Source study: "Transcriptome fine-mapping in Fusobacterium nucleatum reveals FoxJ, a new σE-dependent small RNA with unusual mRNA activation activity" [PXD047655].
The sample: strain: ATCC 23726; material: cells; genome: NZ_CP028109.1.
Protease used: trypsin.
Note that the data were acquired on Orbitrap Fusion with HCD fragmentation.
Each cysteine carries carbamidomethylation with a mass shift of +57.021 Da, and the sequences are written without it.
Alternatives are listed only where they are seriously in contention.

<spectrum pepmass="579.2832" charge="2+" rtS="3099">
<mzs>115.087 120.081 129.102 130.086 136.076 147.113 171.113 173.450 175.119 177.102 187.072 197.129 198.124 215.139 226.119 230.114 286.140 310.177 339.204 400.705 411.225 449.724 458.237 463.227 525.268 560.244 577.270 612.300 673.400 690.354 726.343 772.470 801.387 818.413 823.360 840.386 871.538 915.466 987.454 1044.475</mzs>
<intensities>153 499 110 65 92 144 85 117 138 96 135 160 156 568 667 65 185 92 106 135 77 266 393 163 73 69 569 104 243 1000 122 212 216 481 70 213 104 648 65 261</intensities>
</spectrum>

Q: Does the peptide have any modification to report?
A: No, there is none to report.

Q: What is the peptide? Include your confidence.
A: IGFNNSNTYK
Confidence: almost certain, 99%
Alternatives: none found

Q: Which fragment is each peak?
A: 120.081 -> imm. F, 129.102 -> y1-H2O, 130.086 -> y1-NH3, 136.076 -> imm. Y, 147.113 -> y1, 171.113 -> b2, 310.177 -> y2, 411.225 -> y3, 525.268 -> y4, 612.300 -> y5, 726.343 -> y6, 823.360 -> y7-NH3, 840.386 -> y7, 987.454 -> y8, 1044.475 -> y9
Likely interfering peptide: ELPQINSNSR (2+), giving 175.119 -> y1, 463.227 -> y4, 577.270 -> y5, 690.354 -> y6, 818.413 -> y7, 915.466 -> y8